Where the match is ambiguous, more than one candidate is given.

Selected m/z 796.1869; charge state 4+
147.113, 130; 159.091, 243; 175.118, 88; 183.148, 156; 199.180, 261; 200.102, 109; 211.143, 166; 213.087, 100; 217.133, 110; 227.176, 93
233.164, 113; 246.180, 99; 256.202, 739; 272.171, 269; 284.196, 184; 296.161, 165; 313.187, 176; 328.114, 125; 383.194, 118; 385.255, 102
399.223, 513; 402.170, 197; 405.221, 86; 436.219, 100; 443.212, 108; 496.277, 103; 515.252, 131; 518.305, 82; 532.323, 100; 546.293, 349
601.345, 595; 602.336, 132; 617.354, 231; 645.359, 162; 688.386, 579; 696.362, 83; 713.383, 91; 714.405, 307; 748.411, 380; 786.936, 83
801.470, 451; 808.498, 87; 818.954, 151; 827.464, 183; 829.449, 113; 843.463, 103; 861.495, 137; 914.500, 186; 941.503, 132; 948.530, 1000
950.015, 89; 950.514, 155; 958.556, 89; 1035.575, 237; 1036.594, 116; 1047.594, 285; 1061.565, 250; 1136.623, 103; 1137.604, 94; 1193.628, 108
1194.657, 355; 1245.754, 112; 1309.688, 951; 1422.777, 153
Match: QALASLEIDPGLHPLVPFFTSFIAEEIVK (very likely)
Modifications: none
Formula: C151H233N33O42
Explained intensity: 33%
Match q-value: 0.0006
Precursor neutral mass: 3180.718 Da
Annotation:
147.113: y(1)+
200.102: b(2)+
246.180: y(2)+
296.161: b(3)-NH3+
313.187: b(3)+
383.194: IDPG internal
405.221: PGLH internal
443.212: IAEE internal
617.354: y(5)+
688.386: y(6)+
696.362: b(7)-NH3+
713.383: b(7)+
801.470: y(7)+
818.954: b(16)-H2O++
861.495: y(15)-H2O++
941.503: b(9)+
948.530: y(8)+
950.015: b(18)++
950.514: b(18)++ iso1
1035.575: y(9)+
1136.623: y(10)+

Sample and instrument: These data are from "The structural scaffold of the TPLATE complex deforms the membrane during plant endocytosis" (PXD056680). This one is from Arabidopsis thaliana. Protein digestion was performed with trypsin.